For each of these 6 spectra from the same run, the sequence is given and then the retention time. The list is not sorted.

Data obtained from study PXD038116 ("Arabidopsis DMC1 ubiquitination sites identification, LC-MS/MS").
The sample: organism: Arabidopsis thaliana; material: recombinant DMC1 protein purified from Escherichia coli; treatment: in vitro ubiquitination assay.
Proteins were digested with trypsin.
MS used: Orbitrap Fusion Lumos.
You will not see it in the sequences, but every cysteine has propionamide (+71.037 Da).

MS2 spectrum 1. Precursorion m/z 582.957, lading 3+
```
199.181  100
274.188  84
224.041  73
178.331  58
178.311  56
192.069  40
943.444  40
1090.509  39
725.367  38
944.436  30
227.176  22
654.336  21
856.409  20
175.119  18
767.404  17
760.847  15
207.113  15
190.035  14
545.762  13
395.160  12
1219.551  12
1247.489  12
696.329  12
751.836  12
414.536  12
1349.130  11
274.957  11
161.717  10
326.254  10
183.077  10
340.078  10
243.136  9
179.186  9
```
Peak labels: 175.119 is y1, 274.188 is y2, 654.336 is y5, 725.367 is y6, 856.409 is y7, 943.444 is y8, 1090.509 is y9, 545.762 is y9^2+, 1219.551 is y10, 696.329 is y12^2+, 760.847 is y13^2+, 227.176 is b2, 751.836 is y13-H2O^2+, 199.181 is a2, 243.136 is int. IE
First choice: LIEATQ(+0.98)FSMAHQDVR, 0.98
RT: 43.6 min

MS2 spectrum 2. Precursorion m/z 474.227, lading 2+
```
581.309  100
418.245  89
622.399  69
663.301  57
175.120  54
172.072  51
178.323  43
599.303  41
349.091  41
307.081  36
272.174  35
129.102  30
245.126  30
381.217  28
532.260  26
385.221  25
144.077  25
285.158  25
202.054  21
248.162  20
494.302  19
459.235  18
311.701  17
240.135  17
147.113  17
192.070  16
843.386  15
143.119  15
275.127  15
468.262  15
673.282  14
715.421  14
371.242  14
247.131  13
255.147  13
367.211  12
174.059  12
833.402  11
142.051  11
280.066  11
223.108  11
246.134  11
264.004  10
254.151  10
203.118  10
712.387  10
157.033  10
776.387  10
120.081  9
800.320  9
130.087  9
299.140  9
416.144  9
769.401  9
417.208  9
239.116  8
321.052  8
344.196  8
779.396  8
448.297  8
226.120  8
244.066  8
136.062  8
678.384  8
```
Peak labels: 147.113 is y1, 248.162 is y2, 385.221 is y3, 532.260 is y4, 663.301 is y5, 776.387 is y6, 833.402 is y7, 417.208 is y7^2+, 172.072 is b2, 285.158 is b3, 129.102 is y1-H2O, 130.087 is y1-NH3, 367.211 is y3-H2O, 468.262 is y4-CH4SO, 599.303 is y5-CH4SO, 712.387 is y6-CH4SO, 144.077 is a2, 416.144 is int. MM(+15.99)H
First choice: NGLMM(+15.99)HTK, 0.98
RT: 13.0 min

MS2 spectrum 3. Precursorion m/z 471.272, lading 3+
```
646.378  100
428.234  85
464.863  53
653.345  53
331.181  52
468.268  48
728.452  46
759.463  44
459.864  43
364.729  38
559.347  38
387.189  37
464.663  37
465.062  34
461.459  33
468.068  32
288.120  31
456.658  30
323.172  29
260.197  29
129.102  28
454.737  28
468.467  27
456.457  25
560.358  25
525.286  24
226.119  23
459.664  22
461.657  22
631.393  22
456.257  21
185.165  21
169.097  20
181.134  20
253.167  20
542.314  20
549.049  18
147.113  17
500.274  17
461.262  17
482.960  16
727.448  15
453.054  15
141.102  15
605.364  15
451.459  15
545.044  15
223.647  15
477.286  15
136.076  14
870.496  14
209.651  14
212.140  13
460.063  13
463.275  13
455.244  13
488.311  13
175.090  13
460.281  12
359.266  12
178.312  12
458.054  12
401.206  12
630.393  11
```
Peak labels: 147.113 is y1, 260.197 is y2, 359.266 is y3, 488.311 is y4, 559.347 is y5, 646.378 is y6, 759.463 is y7, 331.181 is b3, 428.234 is b4, 525.286 is b5, 653.345 is b6, 129.102 is y1-H2O, 870.496 is y8-NH3, 288.120 is int. SAE, 323.172 is int. PPQ, 387.189 is int. SAEV, 401.206 is int. ISAE
First choice: KMAPPQISAEVLK, 0.99
RT: 43.4 min

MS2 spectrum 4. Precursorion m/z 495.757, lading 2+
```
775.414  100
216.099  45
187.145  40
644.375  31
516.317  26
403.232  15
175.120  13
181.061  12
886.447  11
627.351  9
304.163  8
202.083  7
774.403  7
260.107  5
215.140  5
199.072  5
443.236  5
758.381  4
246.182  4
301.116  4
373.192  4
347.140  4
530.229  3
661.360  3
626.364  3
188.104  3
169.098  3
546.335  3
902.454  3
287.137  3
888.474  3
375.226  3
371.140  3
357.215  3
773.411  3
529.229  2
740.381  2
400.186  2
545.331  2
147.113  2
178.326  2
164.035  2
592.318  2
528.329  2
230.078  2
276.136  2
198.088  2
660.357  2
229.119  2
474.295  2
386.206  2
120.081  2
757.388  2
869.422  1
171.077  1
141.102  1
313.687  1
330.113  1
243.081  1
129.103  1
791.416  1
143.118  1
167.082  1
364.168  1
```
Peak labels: 175.120 is y1, 304.163 is y2, 403.232 is y3, 516.317 is y4, 644.375 is y5, 775.414 is y6, 216.099 is b2, 347.140 is b3, 287.137 is y2-NH3, 386.206 is y3-NH3, 626.364 is y5-H2O, 627.351 is y5-NH3, 313.687 is y5-H2O^2+, 886.447 is y7-NH3, 443.236 is y7-H2O^2+, 198.088 is b2-H2O, 199.072 is b2-NH3, 330.113 is b3-NH3, 188.104 is a2, 229.119 is int. VE, 260.107 is int. QM, 373.192 is int. MQL
First choice: SQMQLVER, 0.99
RT: 29.0 min

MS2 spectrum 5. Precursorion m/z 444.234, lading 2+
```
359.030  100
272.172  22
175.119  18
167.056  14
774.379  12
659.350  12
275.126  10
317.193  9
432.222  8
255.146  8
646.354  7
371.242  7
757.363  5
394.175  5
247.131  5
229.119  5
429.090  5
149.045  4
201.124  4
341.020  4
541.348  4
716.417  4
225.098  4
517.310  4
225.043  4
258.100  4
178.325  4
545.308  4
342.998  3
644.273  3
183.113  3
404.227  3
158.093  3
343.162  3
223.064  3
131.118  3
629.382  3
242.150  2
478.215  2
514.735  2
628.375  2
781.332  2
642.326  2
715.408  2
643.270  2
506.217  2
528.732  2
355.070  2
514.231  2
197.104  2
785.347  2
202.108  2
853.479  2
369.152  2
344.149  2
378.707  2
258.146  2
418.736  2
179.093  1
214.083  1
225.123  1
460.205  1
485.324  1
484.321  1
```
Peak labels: 175.119 is y1, 317.193 is y3, 432.222 is y4, 545.308 is y5, 659.350 is y6, 774.379 is y7, 229.119 is b2, 343.162 is b3, 158.093 is y1-NH3, 642.326 is y6-NH3, 201.124 is a2
First choice: LDNLN(+0.98)AAR, 0.99
RT: 24.0 min

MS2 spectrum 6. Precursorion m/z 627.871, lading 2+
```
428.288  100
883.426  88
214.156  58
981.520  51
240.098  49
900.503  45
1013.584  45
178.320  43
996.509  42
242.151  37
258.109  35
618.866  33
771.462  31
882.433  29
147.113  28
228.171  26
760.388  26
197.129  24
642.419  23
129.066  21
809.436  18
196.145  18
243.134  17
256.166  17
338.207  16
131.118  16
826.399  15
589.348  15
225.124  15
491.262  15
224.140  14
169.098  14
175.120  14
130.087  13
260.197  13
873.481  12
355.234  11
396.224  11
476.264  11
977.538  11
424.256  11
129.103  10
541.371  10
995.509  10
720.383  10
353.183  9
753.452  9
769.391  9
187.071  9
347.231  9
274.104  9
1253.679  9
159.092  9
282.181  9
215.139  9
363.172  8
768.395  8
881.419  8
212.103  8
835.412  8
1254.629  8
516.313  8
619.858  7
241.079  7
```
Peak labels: 147.113 is y1, 260.197 is y2, 428.288 is y4, 541.371 is y5, 642.419 is y6, 771.462 is y7, 900.503 is y8, 1013.584 is y9, 242.151 is b2, 355.234 is b3, 129.103 is y1-H2O, 130.087 is y1-NH3, 753.452 is y7-H2O, 224.140 is b2-H2O, 225.124 is b2-NH3, 338.207 is b3-NH3, 809.436 is b7-H2O, 977.538 is b9-H2O, 214.156 is a2, 618.866 is p-H2O^2+, 282.181 is int. LPA
First choice: QLLEQ(+0.98)TLPAIK, 0.99
RT: 53.4 min